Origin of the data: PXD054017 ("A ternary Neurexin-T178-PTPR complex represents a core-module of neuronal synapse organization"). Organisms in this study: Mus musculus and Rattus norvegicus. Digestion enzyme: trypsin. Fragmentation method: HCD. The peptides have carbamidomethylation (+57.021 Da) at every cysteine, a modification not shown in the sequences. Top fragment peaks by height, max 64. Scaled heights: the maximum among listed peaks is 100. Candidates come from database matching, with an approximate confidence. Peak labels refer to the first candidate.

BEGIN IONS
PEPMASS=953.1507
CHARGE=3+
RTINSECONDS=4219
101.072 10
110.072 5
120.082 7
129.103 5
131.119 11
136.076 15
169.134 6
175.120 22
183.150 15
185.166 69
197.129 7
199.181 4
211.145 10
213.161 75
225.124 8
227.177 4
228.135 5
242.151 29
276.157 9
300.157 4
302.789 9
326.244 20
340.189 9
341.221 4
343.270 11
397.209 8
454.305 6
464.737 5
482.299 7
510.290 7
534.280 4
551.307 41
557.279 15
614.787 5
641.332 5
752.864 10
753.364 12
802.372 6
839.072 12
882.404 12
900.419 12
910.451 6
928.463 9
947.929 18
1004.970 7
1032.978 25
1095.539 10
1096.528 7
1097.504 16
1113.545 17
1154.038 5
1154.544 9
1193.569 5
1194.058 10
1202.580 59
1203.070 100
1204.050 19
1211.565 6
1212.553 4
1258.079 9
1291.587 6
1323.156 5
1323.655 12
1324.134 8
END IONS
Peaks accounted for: 175.120 y1; 551.307 y4; 276.157 y4 2+; 928.463 y7; 464.737 y7 2+; 1113.545 y9; 557.279 y9 2+; 614.787 y10 2+; 752.864 y12 2+; 882.404 y15 2+; 947.929 y16 2+; 1032.978 y18 2+; 1097.504 y19 2+; 1154.038 y20 2+; 1202.580 y21 2+; 1323.156 y23 2+; 213.161 b2; 326.244 b3; 454.305 b4; 534.280 y4-NH3; 910.451 y7-H2O; 1095.539 y9-H2O; 1096.528 y9-NH3; 1211.565 y10-NH3; 1323.655 y11-H2O; 1193.569 y21-H2O 2+; 1194.058 y21-NH3 2+; 1258.079 y22-NH3 2+; 185.166 a2; 183.150 internal-PL-CO; 199.181 internal-IL-CO; 211.145 internal-PL; 227.177 internal-IL; 242.151 internal-LQ; 300.157 internal-LEG; 340.189 internal-PLE; 397.209 internal-PLEG; 510.290 internal-PLEGI; 641.332 internal-PLEGIM; 101.072 imm(Q); 136.076 imm(Y); 753.364 y12 2+ M+1; 1154.544 y20 2+ M+1
Candidate: VILQPLEGIMGSDYIN[Deamidated]ANYVDGYRR [confident]
PTMs: deamidation on N16; Chemical formula: C127H197N33O40S; Theoretical neutral mass: 2856.4116 Da; Error: +6.5 ppm; Matched intensity: 72%; Cleavages seen: 14 of 24; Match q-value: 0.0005; Order taken from the database: V1-I2, G8-I9, G11-D13, Y14-I15, A17-N18, Y19-D21, G22-R24